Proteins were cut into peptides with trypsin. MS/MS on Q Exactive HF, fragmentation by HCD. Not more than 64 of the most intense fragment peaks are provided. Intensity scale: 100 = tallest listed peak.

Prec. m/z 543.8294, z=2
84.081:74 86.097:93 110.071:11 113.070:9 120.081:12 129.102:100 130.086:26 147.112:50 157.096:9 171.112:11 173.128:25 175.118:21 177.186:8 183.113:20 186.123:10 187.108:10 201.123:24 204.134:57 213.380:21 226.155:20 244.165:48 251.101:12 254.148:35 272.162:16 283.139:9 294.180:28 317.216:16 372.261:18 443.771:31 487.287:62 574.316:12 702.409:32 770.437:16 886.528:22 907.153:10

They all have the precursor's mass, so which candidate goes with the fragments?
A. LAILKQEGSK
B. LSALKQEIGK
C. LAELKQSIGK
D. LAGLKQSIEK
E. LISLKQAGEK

Chosen: B (LSALKQEIGK). Count of matched b and y ions: 2 for A, 11 for B, 5 for C, 2 for D and 2 for E.

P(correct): 0.99
Peak assignments:
imm. K-NH3	84.08
imm. L/I	86.10
y1-H2O	129.10
y1-NH3	130.09
y1	147.11
int. IG	171.11
a2	173.13
b2-H2O	183.11
y2-H2O	186.12
y2-NH3	187.11
b2	201.12
y2	204.13
a3	244.17
b3-H2O	254.15
b3	272.16
y3	317.22
y8++	443.77
y9++	487.29
y5	574.32
y6	702.41
b7	770.44
y8	886.53